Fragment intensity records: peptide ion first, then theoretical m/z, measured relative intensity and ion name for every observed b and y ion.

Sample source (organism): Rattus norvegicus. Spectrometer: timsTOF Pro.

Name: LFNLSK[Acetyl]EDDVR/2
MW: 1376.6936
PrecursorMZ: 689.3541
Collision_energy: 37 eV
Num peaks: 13
274.1874 27 y(2)
375.2027 42 b(3)
389.2143 44 y(3)
488.2867 18 b(4)
504.2412 30 y(4)
633.2839 36 y(5)
745.4243 10 b(6)
803.3893 27 y(6)
890.4214 100 y(7)
1003.5055 14 y(8)
1104.5208 20 b(9)
1117.5483 23 y(9)
1264.6168 23 y(10)

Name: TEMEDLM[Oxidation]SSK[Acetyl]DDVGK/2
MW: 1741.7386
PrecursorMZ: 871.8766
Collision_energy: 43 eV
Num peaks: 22
204.1343 69 y(2)
231.0975 49 b(2)
303.2027 32 y(3)
362.1380 54 b(3)
418.2296 60 y(4)
491.1806 60 b(4)
533.2566 40 y(5)
606.2076 100 b(5)
703.3621 24 y(6)
719.2916 29 b(6)
790.3941 45 y(7)
866.3270 13 b(7)
877.4261 58 y(8)
953.3591 30 b(8)
1024.4615 43 y(9)
1040.3911 29 b(9)
1137.5457 42 y(10)
1210.4966 12 b(10)
1252.5725 20 y(11)
1381.6151 22 y(12)
1440.5505 24 b(12)
1512.6556 11 y(13)

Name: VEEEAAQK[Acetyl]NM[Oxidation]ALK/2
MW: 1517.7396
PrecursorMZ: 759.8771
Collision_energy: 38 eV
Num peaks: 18
229.1183 25 b(2)
260.1969 51 y(2)
331.2340 51 y(3)
358.1609 36 b(3)
478.2694 59 y(4)
487.2035 59 b(4)
558.2406 30 b(5)
592.3123 58 y(5)
629.2777 100 b(6)
757.3363 29 b(7)
762.4178 46 y(6)
890.4764 59 y(7)
927.4418 38 b(8)
961.5135 82 y(8)
1032.5507 41 y(9)
1161.5933 52 y(10)
1290.6359 25 y(11)
1372.6414 30 b(12)

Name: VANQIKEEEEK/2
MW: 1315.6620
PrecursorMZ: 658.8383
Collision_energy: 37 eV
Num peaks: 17
276.1554 66 y(2)
285.1557 64 b(3)
405.1980 15 y(3)
413.2143 55 b(4)
526.2984 100 b(5)
534.2406 30 y(4)
654.3933 37 b(6)
663.2832 55 y(5)
783.4359 30 b(7)
791.3781 46 y(6)
904.4622 84 y(7)
912.4785 57 b(8)
1032.5208 27 y(8)
1041.5211 14 b(9)
1146.5637 9 y(9)
1170.5637 22 b(10)
1217.6008 32 y(10)

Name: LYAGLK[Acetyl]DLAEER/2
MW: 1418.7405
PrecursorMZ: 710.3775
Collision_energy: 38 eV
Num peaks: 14
277.1547 79 b(2)
304.1616 73 y(2)
348.1918 66 b(3)
405.2133 49 b(4)
433.2041 62 y(3)
504.2412 57 y(4)
617.3253 56 y(5)
732.3522 100 y(6)
803.4298 76 b(7)
902.4578 66 y(7)
1015.5419 48 y(8)
1072.5634 77 y(9)
1143.6005 63 y(10)
1306.6638 18 y(11)

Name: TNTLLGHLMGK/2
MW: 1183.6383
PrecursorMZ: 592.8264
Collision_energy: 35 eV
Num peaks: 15
216.0979 17 b(2)
317.1456 35 b(3)
335.1747 24 y(3)
430.2296 42 b(4)
448.2588 22 y(4)
543.3137 52 b(5)
585.3177 54 y(5)
642.3392 84 y(6)
737.3940 36 b(7)
755.4233 100 y(7)
850.4781 29 b(8)
868.5073 73 y(8)
969.5550 22 y(9)
981.5186 22 b(9)
1038.5400 16 b(10)

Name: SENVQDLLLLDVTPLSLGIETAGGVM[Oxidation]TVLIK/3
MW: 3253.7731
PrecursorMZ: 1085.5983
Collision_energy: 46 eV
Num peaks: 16
260.1969 67 y(2)
373.2809 57 y(3)
430.1932 55 b(4)
472.3493 37 y(4)
558.2518 44 b(5)
573.3970 41 y(5)
673.2787 34 b(6)
759.4340 28 y(15)++
786.3628 100 b(7)
899.4469 49 b(8)
1012.5309 55 b(9)
1105.6285 39 y(11)
1125.6150 71 b(10)
1240.6420 28 b(11)
1339.7103 15 b(12)
1440.7581 37 b(13)